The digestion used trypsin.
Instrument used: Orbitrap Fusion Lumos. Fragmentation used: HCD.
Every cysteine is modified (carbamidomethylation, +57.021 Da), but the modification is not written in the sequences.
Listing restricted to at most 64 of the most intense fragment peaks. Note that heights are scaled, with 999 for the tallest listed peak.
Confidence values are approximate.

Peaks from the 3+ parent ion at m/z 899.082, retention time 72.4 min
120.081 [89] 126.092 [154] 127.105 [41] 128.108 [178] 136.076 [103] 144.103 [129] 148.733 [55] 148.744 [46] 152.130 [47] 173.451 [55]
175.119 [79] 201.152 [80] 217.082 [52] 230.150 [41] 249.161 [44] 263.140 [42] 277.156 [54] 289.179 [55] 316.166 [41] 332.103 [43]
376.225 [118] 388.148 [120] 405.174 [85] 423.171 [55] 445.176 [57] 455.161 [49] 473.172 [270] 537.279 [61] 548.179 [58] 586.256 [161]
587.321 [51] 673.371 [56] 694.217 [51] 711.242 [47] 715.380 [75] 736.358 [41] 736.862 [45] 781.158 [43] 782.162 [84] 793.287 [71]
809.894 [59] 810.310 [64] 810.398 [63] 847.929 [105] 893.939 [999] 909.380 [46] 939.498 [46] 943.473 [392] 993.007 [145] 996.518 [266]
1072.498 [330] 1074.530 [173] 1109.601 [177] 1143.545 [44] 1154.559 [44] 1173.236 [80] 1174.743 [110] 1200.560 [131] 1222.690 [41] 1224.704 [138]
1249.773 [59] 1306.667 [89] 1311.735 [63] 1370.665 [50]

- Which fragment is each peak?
  m/z 175.119: y1
m/z 537.279: y4
m/z 1072.498: y8
m/z 1143.545: y9
m/z 1200.560: y10
m/z 1370.665: y12
m/z 736.358: y13^2
m/z 809.894: y14^2
m/z 893.939: y16^2
m/z 943.473: y17^2
m/z 993.007: y18^2
m/z 1074.530: y19^2
m/z 1154.559: y20^2
m/z 217.082: b2
m/z 388.148: b4
m/z 548.179: b5
m/z 711.242: b6
m/z 810.310: b7
m/z 909.380: b8
m/z 694.217: b6-NH3
m/z 793.287: b7-NH3
m/z 263.140: YV internal
m/z 316.166: PAF internal
m/z 332.103: NGC internal
m/z 423.171: CYV internal
m/z 587.321: PAFTGL internal
m/z 120.081: immonium F
m/z 136.076: immonium Y
m/z 736.862: y13^2 M+1
m/z 810.398: y14^2 M+1

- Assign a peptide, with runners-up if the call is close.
  DTNGCYVVPAFTGLGAPHWDQYAR
ID confidence: firm

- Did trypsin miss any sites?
  No, none.

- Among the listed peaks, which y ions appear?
  y1, y4, y8, y9, y10, y12, y13, y14, y16, y17, y18, y19 and y20.